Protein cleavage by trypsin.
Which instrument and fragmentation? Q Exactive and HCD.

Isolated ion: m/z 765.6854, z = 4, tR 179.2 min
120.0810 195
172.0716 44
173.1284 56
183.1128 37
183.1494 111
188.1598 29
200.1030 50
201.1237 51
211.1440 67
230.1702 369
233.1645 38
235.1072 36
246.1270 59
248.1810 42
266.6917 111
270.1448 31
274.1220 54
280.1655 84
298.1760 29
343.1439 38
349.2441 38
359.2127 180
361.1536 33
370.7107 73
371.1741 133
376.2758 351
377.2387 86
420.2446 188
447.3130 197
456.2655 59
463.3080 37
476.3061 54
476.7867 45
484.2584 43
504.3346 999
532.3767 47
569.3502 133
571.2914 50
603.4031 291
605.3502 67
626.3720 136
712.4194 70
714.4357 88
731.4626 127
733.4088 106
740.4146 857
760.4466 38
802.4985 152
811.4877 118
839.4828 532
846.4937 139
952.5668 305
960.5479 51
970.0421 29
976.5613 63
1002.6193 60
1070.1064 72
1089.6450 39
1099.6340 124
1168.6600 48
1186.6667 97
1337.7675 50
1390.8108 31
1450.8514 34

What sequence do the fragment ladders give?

In neutral form, the 4+ precursor at m/z 765.6854 has a mass of 3058.712 Da.

y ions: C-terminus first, starting mass water plus a proton (19.018):
y1 376.2758: +357.2580 = K(+229.16)
y2 447.3130: +71.0372 = A
y3 504.3346: +57.0216 = G
y4 603.4031: +99.0685 = V
y5 731.4626: +128.0595 = Q
y6 802.4985: +71.0359 = A
y8 1002.6193: +200.1208 = a gap that may be L/I + S, or T + V (this step gives no order)
y? 1390.8108: +388.1915 = a gap that this step does not resolve
Intact peptide (MH+) less the final y ion: 1668.91 = a gap that this step does not resolve

For the b series, read from the N-terminus and start from a proton (1.007):
b1 359.2127: +358.2054 = E with the terminal +229.16
b2 456.2655: +97.0528 = P
b3 569.3502: +113.0847 = L/I
b4 626.3720: +57.0218 = G
b5 740.4146: +114.0426 = N
b6 839.4828: +99.0682 = V
b7 952.5668: +113.0840 = L/I
b8 1099.6340: +147.0672 = F
b9 1186.6667: +87.0327 = S

b 1186.6667 plus y 1390.8108 differs from the neutral mass plus two protons by 483.25 = a gap that this step does not resolve

These singly charged ions give only part of the sequence: [TMT6plex]-EPLGNVLFS[483.25][388.1915][200.1208]AQVGAK[TMT6plex]. Mass does not tell L from I, so L stands for either.

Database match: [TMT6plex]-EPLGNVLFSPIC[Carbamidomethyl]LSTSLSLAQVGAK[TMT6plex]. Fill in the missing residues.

- PIC[Carbamidomethyl]L: calculated 483.252, observed 483.25
- STSL: calculated 388.196, observed 388.1915
- SL: calculated 200.116, observed 200.1208
Total: 3058.714 Da calculated, 3058.712 Da from the precursor.

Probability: 99%
Peaks accounted for:
y3+	504.3346
b5+	740.4146
b6+	839.4828
tag ion	230.1702
y1+	376.2758
b7+	952.5668
y4+	603.4031
y2+	447.3130
imm F	120.0810
b1+	359.2127
y6+	802.4985
b4+	626.3720
b3+	569.3502
int. PIC[Carbamidomethyl]	371.1741
y5+	731.4626
b8+	1099.6340
a6+	811.4877
int. PL-CO	183.1494
b9+	1186.6667
y5-NH3+	714.4357
int. SPI-H2O	280.1655
a5+	712.4194
int. PL	211.1440
y8+	1002.6193
int. IC[Carbamidomethyl]-CO	246.1270
b2+	456.2655
int. LS-CO	173.1284
int. IC[Carbamidomethyl]	274.1220
int. LS	201.1237
int. AQ	200.1030
int. PIC[Carbamidomethyl]LS	571.2914
b9-H2O+	1168.6600
int. GN	172.0716
int. PIC[Carbamidomethyl]L	484.2584
int. C[Carbamidomethyl]LS-H2O	343.1439
int. LS-H2O	183.1128
int. FS	235.1072
int. C[Carbamidomethyl]LS	361.1536
y12+	1390.8108
int. SPI	298.1760